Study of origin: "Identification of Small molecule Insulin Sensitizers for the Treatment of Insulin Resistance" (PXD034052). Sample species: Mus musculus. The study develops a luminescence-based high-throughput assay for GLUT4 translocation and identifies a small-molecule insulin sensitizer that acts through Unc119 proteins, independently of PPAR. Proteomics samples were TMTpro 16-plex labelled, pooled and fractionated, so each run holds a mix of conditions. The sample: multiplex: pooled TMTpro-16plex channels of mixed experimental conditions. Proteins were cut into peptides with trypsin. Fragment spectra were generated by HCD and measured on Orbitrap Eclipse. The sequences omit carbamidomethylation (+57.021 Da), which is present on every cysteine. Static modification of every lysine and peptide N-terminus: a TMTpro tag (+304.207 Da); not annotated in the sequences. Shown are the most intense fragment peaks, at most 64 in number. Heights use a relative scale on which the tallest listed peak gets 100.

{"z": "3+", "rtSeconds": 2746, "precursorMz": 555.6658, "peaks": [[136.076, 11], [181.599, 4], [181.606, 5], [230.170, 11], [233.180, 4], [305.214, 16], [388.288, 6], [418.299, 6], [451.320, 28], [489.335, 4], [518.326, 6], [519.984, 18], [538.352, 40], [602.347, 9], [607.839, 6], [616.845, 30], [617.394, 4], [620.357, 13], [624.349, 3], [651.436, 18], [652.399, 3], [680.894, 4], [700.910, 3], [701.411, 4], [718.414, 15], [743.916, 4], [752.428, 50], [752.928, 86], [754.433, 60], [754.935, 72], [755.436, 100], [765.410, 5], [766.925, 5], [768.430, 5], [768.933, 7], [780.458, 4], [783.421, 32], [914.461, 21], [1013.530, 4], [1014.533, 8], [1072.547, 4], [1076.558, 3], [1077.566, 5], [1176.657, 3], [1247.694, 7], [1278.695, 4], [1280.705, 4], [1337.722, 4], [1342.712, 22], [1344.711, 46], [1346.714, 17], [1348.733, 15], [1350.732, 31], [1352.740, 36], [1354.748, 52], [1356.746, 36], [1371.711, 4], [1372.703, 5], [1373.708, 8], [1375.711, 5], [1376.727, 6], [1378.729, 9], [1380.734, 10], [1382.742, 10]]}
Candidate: LAYQVLAEK and a sodium ion in place of a proton (+21.982 Da), position not fixed by the fragments (confidence 30%); else anything else (confidence 70%)
Assigned peaks: 136.076 immonium Y, 305.214 tag ion, 418.299 b1, 451.320 y1, 489.335 b2, 602.347 y2, 624.349 y8 2+, 652.399 b3, 780.458 b4, 1176.657 y7, 1247.694 y8